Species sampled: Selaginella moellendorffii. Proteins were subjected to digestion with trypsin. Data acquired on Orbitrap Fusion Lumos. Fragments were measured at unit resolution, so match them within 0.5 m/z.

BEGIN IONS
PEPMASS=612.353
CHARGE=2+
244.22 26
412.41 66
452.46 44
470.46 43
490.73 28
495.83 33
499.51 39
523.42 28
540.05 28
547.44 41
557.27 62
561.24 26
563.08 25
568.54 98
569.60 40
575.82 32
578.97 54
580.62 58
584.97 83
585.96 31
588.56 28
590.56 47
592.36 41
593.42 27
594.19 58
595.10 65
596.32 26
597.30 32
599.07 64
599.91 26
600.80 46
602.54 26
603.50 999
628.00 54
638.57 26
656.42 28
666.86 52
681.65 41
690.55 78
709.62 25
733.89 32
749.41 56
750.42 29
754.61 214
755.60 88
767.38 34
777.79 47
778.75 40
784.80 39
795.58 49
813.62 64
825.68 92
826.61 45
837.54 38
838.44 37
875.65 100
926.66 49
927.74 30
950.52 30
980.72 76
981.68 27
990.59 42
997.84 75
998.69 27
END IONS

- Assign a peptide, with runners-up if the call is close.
  1. LLATAGEPINPK 99%

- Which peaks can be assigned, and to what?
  [(568.54, "y5+"), (754.61, "y7+ +GE"), (825.68, "y8+ +A"), (926.66, "y9+ +T"), (470.46, "b5+"), (452.46, "b5-H2O+"), (638.57, "b7-H2O+"), (603.50, "p-H2O++"), (569.60, "y5+ M+1"), (755.60, "y7+ M+1"), (826.61, "y8+ M+1"), (927.74, "y9+ M+1")]

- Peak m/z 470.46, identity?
  mz=470.46; ion=b5+; description=the first 5 residues (LLATA), charge 1+

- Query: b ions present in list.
  b5.

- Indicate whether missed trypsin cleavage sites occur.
  No site was missed.